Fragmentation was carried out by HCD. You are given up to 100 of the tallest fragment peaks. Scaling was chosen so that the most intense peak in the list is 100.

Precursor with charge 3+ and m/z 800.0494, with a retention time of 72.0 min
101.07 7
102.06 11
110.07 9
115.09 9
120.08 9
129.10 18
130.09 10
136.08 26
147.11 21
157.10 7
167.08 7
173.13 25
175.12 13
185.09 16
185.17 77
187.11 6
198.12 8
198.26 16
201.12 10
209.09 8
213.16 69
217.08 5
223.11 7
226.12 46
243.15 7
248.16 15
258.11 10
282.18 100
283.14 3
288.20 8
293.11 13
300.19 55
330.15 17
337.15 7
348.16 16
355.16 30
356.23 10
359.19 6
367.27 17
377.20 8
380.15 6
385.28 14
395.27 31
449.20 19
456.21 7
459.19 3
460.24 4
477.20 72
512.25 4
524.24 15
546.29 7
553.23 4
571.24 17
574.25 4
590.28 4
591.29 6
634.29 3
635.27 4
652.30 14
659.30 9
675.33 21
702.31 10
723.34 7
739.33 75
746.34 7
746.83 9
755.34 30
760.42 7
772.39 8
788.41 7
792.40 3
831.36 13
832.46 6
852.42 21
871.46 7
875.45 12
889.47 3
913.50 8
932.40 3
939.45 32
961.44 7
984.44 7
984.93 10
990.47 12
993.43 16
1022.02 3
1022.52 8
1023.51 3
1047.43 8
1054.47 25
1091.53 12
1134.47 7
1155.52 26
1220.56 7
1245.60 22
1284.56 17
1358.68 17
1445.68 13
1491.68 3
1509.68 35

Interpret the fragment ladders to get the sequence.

The precursor is at m/z 800.0494, its charge is 3+, and its neutral mass is 2397.126 Da.

From a start of water plus a proton (19.018), the y ions read from the C-terminal end:
y1 147.11: +128.09 = K
y2 248.16: +101.05 = T
y3 377.20: +129.04 = E
y4 524.24: +147.04 = M(+15.99)
y5 652.30: +128.06 = Q
y6 739.33: +87.03 = S
y7 852.42: +113.09 = L/I
y8 939.45: +87.03 = S
y9 1054.47: +115.02 = D
y10 1155.52: +101.05 = T
y11 1284.56: +129.04 = E
y13 1509.68: +225.12 = possibly P + Q (order not shown)
Spacing between the final y ion and MH+: 888.45 = unidentified residues

b series | from N-terminus | start H+ (1.007):
b2 213.16: +212.15 = possibly L/I + V (order not shown)
b3 300.19: +87.03 = S
b ion 760.42: +460.23 = unidentified residues
b ion 889.47: +129.05 = E

Reading, N- to C-terminus: <212.15>S<460.23>E<225.12>ETDSLSQM[+15.9949]ETK (unresolved stretches are given as masses). Mass does not tell L from I, so L stands for either.

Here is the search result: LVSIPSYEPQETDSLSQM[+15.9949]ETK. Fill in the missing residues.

LV weighs 212.152, for the gap of 212.15.
IPSY weighs 460.232, for the gap of 460.23.
PQ weighs 225.111, for the gap of 225.12.
The peptide's calculated mass is 2397.126 Da.

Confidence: confident
Identified fragments: 101.07 = imm Q | 102.06 = imm E | 129.10 = y1-H2O | 130.09 = y1-NH3 | 136.08 = imm Y | 147.11 = y1 | 157.10 = int. PS-CO | 167.08 = int. PS-H2O | 173.13 = int. SI-CO | 185.09 = int. PS | 185.17 = a2 | 187.11 = int. VS | 198.12 = int. PQ-CO | 201.12 = int. SI | 213.16 = b2 | 217.08 = int. TD | 226.12 = int. PQ | 248.16 = y2 | 258.11 = int. QE | 282.18 = b3-H2O | 293.11 = int. YE | 300.19 = b3 | 330.15 = int. PSY-H2O | 337.15 = int. EPQ-H2O | 348.16 = int. PSY | 355.16 = int. EPQ | 359.19 = y3-H2O | 377.20 = y3 | 380.15 = int. SYE | 395.27 = b4-H2O | 456.21 = int. PQET | 460.24 = y4-CH4SO | 477.20 = int. PSYE | 524.24 = y4 | 571.24 = int. PQETD | 574.25 = int. PSYEP | 634.29 = y5-H2O | 635.27 = y5-NH3 | 652.30 = y5 | 675.33 = y6-CH4SO | 702.31 = int. PSYEPQ | 723.34 = y13-CH4SO++ | 739.33 = y6 | 746.34 = y13-H2O++ | 746.83 = y13-NH3++ | 755.34 = y13++ | 760.42 = b7 | 788.41 = y7-CH4SO | 852.42 = y7 | 871.46 = b8-H2O | 875.45 = y8-CH4SO | 889.47 = b8 | 939.45 = y8 | 961.44 = y17-CH4SO++ | 984.44 = y17-H2O++ | 984.93 = y17-NH3++ | 990.47 = y9-CH4SO | 993.43 = y17++ | 1054.47 = y9 | 1091.53 = y10-CH4SO | 1155.52 = y10 | 1220.56 = y11-CH4SO | 1284.56 = y11 | 1445.68 = y13-CH4SO | 1509.68 = y13